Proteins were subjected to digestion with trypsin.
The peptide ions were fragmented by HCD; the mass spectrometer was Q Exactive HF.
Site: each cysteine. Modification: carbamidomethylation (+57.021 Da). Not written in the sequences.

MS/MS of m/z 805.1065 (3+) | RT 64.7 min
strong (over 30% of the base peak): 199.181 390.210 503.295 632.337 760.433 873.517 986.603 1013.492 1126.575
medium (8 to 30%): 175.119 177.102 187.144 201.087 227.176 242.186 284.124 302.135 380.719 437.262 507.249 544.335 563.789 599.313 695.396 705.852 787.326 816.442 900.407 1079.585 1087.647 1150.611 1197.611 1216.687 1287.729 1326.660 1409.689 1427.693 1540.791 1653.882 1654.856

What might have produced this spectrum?
1. IIEDREQEIAETIIKELGGTR - 99%

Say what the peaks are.
y1 +R (175.119) | y4 +GGT (390.210) | y5 +L (503.295) | y6 +E (632.337) | y7 +K (760.433) | y7++ (380.719) | y8 +I (873.517) | y8++ (437.262) | y9 +I (986.603) | y10 +T (1087.647) | y11 +E (1216.687) | y12 +A (1287.729) | y20++ (1150.611) | b2 +II (227.176) | b8 (1013.492) | b8++ (507.249) | b9 +I (1126.575) | b9++ (563.789) | b10 +A (1197.611) | b10++ (599.313) | b11 +E (1326.660) | b12 +T (1427.693) | b13 +I (1540.791) | b14 +I (1653.882) | b12-H2O (1409.689) | a2 (199.181) | internal-AE (201.087) | internal-IK (242.186) | internal-AET-H2O (284.124) | internal-AET (302.135)

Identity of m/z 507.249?
Ion: b8++. m/z: 507.249. Corresponds to the first 8 residues (IIEDREQE), charge 2+.